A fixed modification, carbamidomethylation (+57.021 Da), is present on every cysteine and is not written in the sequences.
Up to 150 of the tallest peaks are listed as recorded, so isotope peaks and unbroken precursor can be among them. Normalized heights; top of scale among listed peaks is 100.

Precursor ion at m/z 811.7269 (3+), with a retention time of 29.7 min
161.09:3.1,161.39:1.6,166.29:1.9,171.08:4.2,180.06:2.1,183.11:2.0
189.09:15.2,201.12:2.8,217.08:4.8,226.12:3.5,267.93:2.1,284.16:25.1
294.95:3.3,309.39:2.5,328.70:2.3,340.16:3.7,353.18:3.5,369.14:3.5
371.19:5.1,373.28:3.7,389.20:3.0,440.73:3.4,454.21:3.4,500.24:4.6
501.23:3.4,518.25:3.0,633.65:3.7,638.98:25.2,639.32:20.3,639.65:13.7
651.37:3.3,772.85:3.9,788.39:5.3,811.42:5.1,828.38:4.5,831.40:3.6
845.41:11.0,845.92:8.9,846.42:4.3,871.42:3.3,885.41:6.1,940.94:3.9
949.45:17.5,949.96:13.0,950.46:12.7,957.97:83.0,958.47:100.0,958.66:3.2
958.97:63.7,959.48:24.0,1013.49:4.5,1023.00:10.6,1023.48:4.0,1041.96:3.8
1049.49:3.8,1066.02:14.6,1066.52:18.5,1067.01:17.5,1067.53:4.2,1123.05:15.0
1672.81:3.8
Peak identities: y3 +ILK 373.28 | y5 +YD 651.37 | y14++ 788.39 | y15++ +N 845.41 | y17++ +PQ 957.97 | y19++ +SE 1066.02 | b2 +ST 189.09 | b4 +LS 389.20 | b5 +E 518.25 | y17-NH3++ 949.45 | y18-H2O++ 1013.49 | b2-H2O 171.08 | b3-H2O 284.16 | b4-H2O 371.19 | b5-H2O 500.24 | a2 161.09 | int LS-H2O 183.11 | int LS 201.12 | int SE 217.08 | int PQ 226.12 | int PQN 340.16 | y15++ isotope 845.92 | y15++ 2nd isotope 846.42 | y17-NH3++ isotope 949.96 | y17-NH3++ 2nd isotope 950.46 | y17++ isotope 958.47 | y17++ 2nd isotope 958.97 | y19++ isotope 1066.52
Assignment: STLSEPQNNSAEGNSHKYDILK as its M+1 isotope (prob. 90%)
PTMs: none; Molecular formula: C102H162N30O39; Monoisotopic mass: 2431.1615 Da; Share of listed intensity explained: 67%; Backbone bonds with an ion: 8 of 21; Species: Homo sapiens; Measured neutral mass: 2432.159 Da (M+1 peak); Order taken from the database: S1-T2, P6-Q7, N9-K17, Y18-D19, I20-K22

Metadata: The sample under study is from Homo sapiens. The digestion used trypsin. Frag. method: HCD.